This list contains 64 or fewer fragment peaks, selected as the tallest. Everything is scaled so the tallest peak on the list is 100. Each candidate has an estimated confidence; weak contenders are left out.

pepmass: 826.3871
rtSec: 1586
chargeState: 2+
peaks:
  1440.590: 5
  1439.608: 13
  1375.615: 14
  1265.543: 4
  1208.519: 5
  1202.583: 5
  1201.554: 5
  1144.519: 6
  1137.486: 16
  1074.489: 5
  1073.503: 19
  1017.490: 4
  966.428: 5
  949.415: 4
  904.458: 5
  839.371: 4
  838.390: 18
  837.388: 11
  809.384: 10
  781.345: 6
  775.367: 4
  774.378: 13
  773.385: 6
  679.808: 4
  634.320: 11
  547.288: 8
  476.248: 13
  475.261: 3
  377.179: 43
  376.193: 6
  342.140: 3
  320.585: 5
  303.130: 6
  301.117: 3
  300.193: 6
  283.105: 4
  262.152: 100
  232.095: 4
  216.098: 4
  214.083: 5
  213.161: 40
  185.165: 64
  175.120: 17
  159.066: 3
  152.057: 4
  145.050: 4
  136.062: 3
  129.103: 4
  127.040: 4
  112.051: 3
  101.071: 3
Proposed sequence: IVSSGAGNQGM[Oxidation]SAVN[Deamidated]SR 0.99
Molecular formula: C64H110N22O27S
Theoretical neutral mass: 1650.7631 Da
Precursor mass error: -2.1 ppm
Matched intensity: 76%
Source protein: RE74585p (Dmel\CG9775, Q9VN39)
Protein positions: 35-51
Residues whose order the peaks leave open: I1-V2, G7-N8, Q9-G10
Fragment ions:
101.071,immonium Q
175.120,y1
185.165,a2
213.161,b2
214.083,int(SSG-H2O)
216.098,int(SGA)
232.095,int(SSG)
262.152,y2
300.193,b3
303.130,int(SSGA)
377.179,y3
476.248,y4
547.288,y5
634.320,y6
774.378,y8-CH4SO
781.345,y7
949.415,y9-NH3
966.428,y9
1073.503,y11-CH4SO
1137.486,y11
1201.554,y13-CH4SO
1208.519,y12
1265.543,y13
1375.615,y15-CH4SO
1439.608,y15

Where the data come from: Biological source: Drosophila melanogaster. The sample was digested using trypsin. Instrument = Q Exactive; fragmentation = HCD.